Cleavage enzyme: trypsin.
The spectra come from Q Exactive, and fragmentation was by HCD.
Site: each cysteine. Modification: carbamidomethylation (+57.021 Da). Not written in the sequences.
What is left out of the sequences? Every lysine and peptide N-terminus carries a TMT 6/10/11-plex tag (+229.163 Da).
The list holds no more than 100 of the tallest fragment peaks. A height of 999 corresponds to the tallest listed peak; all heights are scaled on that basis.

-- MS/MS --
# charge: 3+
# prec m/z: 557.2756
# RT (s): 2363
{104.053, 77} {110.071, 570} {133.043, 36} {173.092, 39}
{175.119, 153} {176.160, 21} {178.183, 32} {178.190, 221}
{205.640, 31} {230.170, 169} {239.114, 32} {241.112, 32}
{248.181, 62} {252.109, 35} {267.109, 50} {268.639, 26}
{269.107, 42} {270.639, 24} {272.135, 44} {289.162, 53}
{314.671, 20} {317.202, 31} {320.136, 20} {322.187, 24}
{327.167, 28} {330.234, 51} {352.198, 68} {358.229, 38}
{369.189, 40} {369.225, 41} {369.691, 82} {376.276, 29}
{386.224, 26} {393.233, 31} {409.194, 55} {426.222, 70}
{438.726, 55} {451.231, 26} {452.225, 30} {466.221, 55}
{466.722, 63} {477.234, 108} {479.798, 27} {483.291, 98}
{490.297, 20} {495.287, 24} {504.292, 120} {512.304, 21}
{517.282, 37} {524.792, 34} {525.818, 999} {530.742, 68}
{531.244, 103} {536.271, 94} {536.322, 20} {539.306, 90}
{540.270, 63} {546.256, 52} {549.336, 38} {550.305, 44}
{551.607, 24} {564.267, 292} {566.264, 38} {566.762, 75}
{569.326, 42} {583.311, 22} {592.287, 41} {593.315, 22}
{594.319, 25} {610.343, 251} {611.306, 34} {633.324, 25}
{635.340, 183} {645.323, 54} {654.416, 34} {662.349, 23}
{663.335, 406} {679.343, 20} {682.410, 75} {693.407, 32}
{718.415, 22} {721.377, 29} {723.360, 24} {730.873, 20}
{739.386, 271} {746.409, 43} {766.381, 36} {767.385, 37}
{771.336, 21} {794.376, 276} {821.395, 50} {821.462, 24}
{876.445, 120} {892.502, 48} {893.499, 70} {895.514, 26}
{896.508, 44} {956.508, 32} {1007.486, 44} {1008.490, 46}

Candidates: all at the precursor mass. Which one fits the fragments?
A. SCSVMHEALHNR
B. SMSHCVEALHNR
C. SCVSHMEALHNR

(A)
Matching the b and y ions to the spectrum gives 17 for A, 10 for B and 13 for C.

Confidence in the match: 0.99
Identified fragments: imm H = 110.071 | b_4 = 663.335 | b_3 = 564.267 | b_5 = 794.376 | y_6 = 739.386 | y_5 = 610.343 | a_4 = 635.340 | cleaved tag = 230.170 | y_1 = 175.119 | y_7 = 876.445 | b_2 = 477.234 | a_3 = 536.271 | y_4 = 539.306 | imm M = 104.053 | y_3 = 426.222 | b_7 2+ = 530.742 | b_6 2+ 13C = 466.722 | b_6 2+ = 466.221 | y_7 2+ = 438.726 | y_3-NH3 = 409.194 | b_4-H2O = 645.323 | y_2 = 289.162 | b_3-H2O = 546.256 | int. HE = 267.109 | y_8 13C = 1008.490 | y_2-NH3 = 272.135 | y_8 = 1007.486 | int. MH = 269.107 | b_8 2+ = 566.264 | imm C(cam) = 133.043 | a_5 = 766.381 | int. HN = 252.109 | int. HE-CO = 239.114 | int. MH-CO = 241.112 | b_1 = 317.202 | y_6-H2O = 721.377 | int. HEAL = 451.231 | int. ALH = 322.187 | y_5-NH3 = 593.315